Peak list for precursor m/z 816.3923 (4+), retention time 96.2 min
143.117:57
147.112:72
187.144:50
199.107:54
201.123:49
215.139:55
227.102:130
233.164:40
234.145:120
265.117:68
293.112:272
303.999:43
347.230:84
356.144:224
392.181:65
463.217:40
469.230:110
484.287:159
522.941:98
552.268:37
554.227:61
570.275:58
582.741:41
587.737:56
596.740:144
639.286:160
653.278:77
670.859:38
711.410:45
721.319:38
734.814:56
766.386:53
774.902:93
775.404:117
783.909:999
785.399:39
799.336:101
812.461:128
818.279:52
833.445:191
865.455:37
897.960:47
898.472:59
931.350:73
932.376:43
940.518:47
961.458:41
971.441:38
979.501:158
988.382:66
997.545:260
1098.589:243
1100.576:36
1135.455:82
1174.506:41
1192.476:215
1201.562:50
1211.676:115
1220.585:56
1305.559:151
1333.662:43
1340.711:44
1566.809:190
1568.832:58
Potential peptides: {"M[Oxidation]GEDMHTIGFGIYEVPEELTGQTNIHLSK": "low, 55%", "MGEDM[Oxidation]HTIGFGIYEVPEELTGQTNIHLSK": "low, 40%"}
The peaks do not settle the modification site.
Protein match: Calpain-2 catalytic subunit (CAPN2, Q27971)
Measured neutral mass: 3261.540 Da
Annotated peaks (first sequence): 783.909: y14++, 293.112: int. YE, 997.545: y9, 1098.589: y10, 356.144: int. PEE, 1192.476: b11, 833.445: y15++, 1566.809: y14, 484.287: y4, 979.501: y17++, 1305.559: b12, 596.740: b11++, 227.102: int. PE, 812.461: y7, 234.145: y2, 775.404: y14-NH3++, 1211.676: y11, 469.230: int. PEEL, 799.336: b14++, 522.941: y14+++, 774.902: y14-H2O++, 347.230: y3, 1135.455: b10, 653.278: b12++, 147.112: y1, 265.117: int. YE-CO, 988.382: b9, 392.181: int. YEV, 570.275: int. PEELT, 587.737: b11-H2O++, 734.814: b13++, 215.139: int. TI, 199.107: int. PE-CO, 818.279: b7, 187.144: int. TI-CO, 201.123: int. LS, 940.518: y8, 897.960: y16++, 711.410: y6, 1340.711: y12, 1333.662: y24-NH3++, 463.217: int. GIYE, 670.859: y12++

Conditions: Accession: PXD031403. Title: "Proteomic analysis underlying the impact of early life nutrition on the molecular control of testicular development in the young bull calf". Taxon: Bos taurus. For digestion, trypsin was used. Acquisition: HCD on Q Exactive.